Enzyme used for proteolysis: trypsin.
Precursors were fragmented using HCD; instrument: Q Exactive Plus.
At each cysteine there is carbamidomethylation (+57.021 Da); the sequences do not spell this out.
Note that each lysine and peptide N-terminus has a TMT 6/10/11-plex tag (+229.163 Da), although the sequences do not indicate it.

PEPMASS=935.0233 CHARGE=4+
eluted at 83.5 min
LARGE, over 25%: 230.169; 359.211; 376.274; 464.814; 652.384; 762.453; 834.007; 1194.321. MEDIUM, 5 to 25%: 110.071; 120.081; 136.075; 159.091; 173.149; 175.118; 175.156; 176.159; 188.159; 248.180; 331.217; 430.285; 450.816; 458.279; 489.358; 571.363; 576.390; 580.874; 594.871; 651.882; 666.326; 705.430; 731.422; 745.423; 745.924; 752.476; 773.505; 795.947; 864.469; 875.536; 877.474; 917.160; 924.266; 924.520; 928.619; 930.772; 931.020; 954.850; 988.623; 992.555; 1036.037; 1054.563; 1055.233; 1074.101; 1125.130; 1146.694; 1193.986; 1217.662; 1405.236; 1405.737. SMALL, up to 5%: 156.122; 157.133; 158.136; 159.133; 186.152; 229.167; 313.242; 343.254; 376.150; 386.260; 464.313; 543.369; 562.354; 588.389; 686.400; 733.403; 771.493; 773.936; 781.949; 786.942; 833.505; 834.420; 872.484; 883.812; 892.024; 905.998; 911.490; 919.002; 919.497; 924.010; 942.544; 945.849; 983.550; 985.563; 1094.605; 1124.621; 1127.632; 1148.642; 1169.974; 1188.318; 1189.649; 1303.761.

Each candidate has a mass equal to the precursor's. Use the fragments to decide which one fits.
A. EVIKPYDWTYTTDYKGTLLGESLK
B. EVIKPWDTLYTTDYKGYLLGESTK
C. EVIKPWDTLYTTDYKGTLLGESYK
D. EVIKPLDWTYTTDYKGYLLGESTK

Option A, EVIKPYDWTYTTDYKGTLLGESLK. b and y ion matches: 30 for A, 7 for B, 7 for C and 7 for D.

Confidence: very high
Peak identities:
- b7++, 652.38
- tag ion, 230.17
- b4++, 464.81
- y1+, 376.27
- y5+, 762.45
- y11++, 834.01
- b1+, 359.21
- b2+, 458.28
- y3+, 576.39
- b3+, 571.36
- y17++, 1217.66
- y6+, 875.54
- b9++, 795.95
- y9+, 1146.69
- precursor-NH3++++, 930.77
- b13++, 1036.04
- precursor-NH3++++ 13C, 931.02
- b4+, 928.62
- y20++ 13C, 1405.74
- b6++, 594.87
- a1+, 331.22
- y2+, 489.36
- b8++ 13C, 745.92
- b8++, 745.42
- y7+, 988.62
- y4+, 705.43
- Imm-Y, 136.08
- y15++, 1074.10
- b10++, 877.47
- b18+++, 954.85
- Imm-W, 159.09
- y16++ 13C, 1125.13
- a2+, 430.29
- b15+++, 864.47
- b21+++, 1054.56
- y10++, 752.48
- b17+++, 917.16
- y20++, 1405.24
- b7+, 1303.76
- internal-KPYD, 733.40
- b11-NH3++, 919.50
- internal-PYD, 376.15
- y16++, 1124.62
- b9-H2O++, 786.94
- a3+, 543.37
- b11-H2O++, 919.00